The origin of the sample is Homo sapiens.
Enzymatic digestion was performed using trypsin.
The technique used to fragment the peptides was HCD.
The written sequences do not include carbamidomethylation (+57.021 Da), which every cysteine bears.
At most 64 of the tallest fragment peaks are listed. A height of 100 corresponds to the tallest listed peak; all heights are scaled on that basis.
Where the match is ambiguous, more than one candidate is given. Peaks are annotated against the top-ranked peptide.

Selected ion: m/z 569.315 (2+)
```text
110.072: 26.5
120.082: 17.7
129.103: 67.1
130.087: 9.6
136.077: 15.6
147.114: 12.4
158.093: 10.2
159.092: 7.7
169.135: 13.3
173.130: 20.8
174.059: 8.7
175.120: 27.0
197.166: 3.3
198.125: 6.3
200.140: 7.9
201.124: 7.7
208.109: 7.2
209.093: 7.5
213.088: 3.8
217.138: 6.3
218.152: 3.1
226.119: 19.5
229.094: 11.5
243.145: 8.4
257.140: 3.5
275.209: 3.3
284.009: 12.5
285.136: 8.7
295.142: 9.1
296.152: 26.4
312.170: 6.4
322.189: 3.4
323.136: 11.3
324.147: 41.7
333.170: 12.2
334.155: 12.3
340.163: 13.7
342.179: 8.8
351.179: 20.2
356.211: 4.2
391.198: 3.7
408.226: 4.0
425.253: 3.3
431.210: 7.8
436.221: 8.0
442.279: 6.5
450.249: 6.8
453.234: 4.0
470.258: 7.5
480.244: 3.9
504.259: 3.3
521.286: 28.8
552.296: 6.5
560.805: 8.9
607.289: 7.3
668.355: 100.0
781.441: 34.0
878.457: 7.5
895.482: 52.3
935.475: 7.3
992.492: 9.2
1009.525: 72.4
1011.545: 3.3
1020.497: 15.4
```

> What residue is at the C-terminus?
Arginine, written R.

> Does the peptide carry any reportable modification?
None.

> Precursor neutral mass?
It comes to 1136.615 Da, via (m/z − 1.00728) × 2.

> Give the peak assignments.
y(1) = 175.120; y(2) = 322.189; y(3) = 450.249; y(4) = 521.286; y(5) = 668.355; y(6) = 781.441; y(7) = 895.482; y(8) = 1009.525; b(2) = 243.145; y(1)-NH3 = 158.093; y(4)-NH3 = 504.259; y(7)-NH3 = 878.457; y(8)-NH3 = 992.492; b(2)-NH3 = 226.119; b(3)-NH3 = 340.163; parent-NH3++ = 560.805; int(NN) = 229.094; int(NNI) = 342.179; immonium F = 120.082

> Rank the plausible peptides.
KNNIFAQFR
Estimated confidence: confident, 99%
Alternatives: n/a

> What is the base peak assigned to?
mz=668.355; ion=y(5); description=the last 5 residues (FAQFR), charge 1+

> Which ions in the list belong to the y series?
y1, y2, y3, y4, y5, y6, y7 and y8.